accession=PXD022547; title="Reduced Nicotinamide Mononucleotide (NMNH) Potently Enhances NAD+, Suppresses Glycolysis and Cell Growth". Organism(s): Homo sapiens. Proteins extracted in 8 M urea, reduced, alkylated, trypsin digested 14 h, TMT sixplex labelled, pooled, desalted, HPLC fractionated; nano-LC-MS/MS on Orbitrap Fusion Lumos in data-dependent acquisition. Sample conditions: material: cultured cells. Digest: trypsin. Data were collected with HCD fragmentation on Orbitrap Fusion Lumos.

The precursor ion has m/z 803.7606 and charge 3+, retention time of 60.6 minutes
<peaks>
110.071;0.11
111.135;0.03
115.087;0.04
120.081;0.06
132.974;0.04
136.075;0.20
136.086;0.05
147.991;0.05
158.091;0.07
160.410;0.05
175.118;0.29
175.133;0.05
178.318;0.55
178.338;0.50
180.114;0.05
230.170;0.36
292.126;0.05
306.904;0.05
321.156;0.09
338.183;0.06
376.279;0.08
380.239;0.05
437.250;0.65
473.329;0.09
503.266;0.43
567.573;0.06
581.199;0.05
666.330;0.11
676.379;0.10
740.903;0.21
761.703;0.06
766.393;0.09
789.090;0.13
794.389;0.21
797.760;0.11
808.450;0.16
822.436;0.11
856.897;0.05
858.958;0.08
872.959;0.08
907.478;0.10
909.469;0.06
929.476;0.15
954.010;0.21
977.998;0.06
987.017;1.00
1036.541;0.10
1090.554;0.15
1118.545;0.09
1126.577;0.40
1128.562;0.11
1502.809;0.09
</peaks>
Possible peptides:
1. [TMT6plex]-GTDYQLSK[TMT6plex]EYTLDVYR | near certain
Elemental formula: C103[13C]8H171N23[15N]2O34 | Precursor error: -1.2 ppm | Source protein: Tyrosine--tRNA ligase, cytoplasmic (YARS1, P54577) | Position in protein: 120-135 | Protein's organism: Homo sapiens | Measured neutral mass: 2408.260 Da | Order taken from the database: G1-D3, S7-K8, L12-D13
What each peak is: y1 at 175.118 | y2 at 338.183 | y3 at 437.250 | y7 at 929.476 | y10 at 1502.809 | y11^2 at 808.450 | y13^2 at 954.010 | b3 at 503.266 | b4 at 666.330 | b5 at 794.389 | b6 at 907.478 | b8^2 at 676.379 | b9^2 at 740.903 | b10^2 at 822.436 | b11^2 at 872.959 | b13^2 at 987.017 | b14^2 at 1036.541 | y1-17 at 158.091 | y2-17 at 321.156 | b13-18^2 at 977.998 | a5 at 766.393 | p-18^3 at 797.760 | immonium Y at 136.075 | tag ion at 230.170